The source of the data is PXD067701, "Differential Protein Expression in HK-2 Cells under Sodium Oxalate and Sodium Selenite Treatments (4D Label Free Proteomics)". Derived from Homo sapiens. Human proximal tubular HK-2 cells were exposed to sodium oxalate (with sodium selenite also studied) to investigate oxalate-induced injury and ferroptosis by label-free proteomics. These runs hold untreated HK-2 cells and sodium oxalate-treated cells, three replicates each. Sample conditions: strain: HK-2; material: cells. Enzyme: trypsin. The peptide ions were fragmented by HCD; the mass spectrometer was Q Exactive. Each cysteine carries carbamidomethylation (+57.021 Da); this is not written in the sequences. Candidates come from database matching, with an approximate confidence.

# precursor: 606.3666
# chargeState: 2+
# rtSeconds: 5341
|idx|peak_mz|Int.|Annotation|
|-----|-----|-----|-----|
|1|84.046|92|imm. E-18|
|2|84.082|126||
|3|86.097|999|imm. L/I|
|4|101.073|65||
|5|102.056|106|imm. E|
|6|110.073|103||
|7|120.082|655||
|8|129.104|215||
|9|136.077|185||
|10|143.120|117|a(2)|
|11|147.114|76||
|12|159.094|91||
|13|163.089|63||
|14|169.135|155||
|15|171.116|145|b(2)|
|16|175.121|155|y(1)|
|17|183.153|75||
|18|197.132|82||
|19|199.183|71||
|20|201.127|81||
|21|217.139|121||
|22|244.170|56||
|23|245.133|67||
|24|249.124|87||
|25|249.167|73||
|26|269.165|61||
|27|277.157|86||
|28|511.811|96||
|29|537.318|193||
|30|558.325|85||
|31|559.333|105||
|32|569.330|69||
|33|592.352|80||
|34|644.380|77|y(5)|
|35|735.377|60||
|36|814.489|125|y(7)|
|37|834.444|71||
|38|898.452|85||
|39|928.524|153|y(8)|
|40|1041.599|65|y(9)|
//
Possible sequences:
#1 VALNGLENILR (90%)
Modifications: none | Chemical formula: C53H94N16O16 | Bond coverage: 5 of 10 | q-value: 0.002 | Neutral mass: 1210.719 Da | Specificity: one end was not made by the enzyme